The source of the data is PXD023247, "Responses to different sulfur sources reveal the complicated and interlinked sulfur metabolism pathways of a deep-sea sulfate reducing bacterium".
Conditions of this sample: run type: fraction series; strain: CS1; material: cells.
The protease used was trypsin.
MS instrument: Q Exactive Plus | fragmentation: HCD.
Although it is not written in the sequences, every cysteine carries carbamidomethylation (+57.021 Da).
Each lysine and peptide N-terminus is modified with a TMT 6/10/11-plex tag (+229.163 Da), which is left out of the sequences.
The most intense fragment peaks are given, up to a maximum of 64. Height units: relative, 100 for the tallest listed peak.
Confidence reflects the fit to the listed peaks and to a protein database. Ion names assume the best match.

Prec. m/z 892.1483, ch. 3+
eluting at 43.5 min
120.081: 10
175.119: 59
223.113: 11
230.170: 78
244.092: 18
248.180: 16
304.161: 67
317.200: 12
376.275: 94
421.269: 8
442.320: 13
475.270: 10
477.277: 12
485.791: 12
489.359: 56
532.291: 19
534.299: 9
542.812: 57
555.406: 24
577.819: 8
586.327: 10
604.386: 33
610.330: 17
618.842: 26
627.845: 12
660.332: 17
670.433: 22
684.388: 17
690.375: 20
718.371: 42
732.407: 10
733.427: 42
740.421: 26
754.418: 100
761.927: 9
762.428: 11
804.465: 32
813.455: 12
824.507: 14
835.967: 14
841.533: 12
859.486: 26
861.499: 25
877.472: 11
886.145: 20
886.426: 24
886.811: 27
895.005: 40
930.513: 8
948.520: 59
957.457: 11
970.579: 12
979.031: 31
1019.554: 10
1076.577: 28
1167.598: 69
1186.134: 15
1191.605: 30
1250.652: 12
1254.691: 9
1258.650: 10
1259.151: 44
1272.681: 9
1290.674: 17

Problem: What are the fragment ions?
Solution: Imm-F 120.08, y_1+ 175.12, whole tag 230.17, y_2+ 304.16, b_1+ 317.20, b_3+ 475.27, b_4+ 532.29, y_5+ 660.33, a_5+ 690.38, b_5+ 718.37, b_10++ 754.42, y_12++ 813.46, b_12++ 859.49, precursor-H2O+++ 886.15, y_7+ 886.43, b_13++ 895.01, y_14++ 930.51, y_8+ 957.46, y_15++ 979.03, y_10+ 1167.60, b_18++ 1186.13, b_19++ 1250.65

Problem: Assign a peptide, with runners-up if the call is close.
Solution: SGTGWPSFTKPLAPENIEER [0.99]

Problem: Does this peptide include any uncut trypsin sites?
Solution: Missed cleavages: none.